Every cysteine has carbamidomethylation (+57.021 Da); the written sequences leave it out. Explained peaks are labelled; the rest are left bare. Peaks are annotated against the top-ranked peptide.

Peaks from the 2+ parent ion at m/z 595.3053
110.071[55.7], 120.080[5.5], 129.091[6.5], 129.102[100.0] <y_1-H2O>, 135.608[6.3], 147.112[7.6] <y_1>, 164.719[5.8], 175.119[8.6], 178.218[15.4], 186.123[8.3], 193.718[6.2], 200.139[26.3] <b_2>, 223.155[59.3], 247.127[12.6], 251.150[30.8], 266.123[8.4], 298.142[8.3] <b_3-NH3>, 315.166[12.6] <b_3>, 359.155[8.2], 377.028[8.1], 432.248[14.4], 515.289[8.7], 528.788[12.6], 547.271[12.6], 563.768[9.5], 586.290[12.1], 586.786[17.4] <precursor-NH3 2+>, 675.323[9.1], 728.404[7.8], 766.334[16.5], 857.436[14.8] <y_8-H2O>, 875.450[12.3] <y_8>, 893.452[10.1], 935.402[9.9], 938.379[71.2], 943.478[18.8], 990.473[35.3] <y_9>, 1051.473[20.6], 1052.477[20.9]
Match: KADGALTQEEK
Conf.: 0.60
Not ruled out: none close
Observed mass: 1188.596 Da

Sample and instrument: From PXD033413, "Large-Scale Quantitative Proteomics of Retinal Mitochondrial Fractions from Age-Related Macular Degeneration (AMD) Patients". The sample material stems from Homo sapiens. Sample details: material: retinal pigment epithelium, organelle-enriched fraction; clinical group: no AMD (Minnesota Grading System stage 1). Digestion was done with trypsin. MS used: Orbitrap Fusion Lumos.